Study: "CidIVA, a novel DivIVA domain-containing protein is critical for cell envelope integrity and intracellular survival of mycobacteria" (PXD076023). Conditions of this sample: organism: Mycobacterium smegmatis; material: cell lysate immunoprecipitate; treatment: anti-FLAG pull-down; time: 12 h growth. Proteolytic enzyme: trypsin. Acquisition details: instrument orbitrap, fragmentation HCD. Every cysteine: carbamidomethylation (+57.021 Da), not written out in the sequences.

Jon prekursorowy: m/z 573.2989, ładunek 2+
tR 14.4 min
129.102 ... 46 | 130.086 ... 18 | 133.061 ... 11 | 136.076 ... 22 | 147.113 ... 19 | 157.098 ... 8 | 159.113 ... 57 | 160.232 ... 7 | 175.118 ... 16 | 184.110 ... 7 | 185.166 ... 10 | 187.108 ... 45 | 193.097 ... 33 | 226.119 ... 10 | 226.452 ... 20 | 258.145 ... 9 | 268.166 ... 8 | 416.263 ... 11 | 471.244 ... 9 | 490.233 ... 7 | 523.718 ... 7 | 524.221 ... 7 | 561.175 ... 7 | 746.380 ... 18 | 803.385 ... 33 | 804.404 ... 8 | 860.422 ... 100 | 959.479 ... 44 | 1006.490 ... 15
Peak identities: {"y1 +R": 175.118, "y4 +AAV": 416.263, "y8": 746.380, "y10 +GG": 860.422, "y11 +V": 959.479, "b2 +SV": 187.108, "y11-H2O^2": 471.244, "b3-H2O": 268.166, "a2": 159.113, "int(VG-CO)": 129.102, "int(VG)": 157.098}
Top candidate: SVVGGGDSAAAVR
How sure: 99%
Elemental formula: C46H80N16O18; Measured neutral mass: 1144.583 Da; Peptide ends: one end was not made by the enzyme; Stretches of unproven order: S1-V2, G6-A9, A10-V12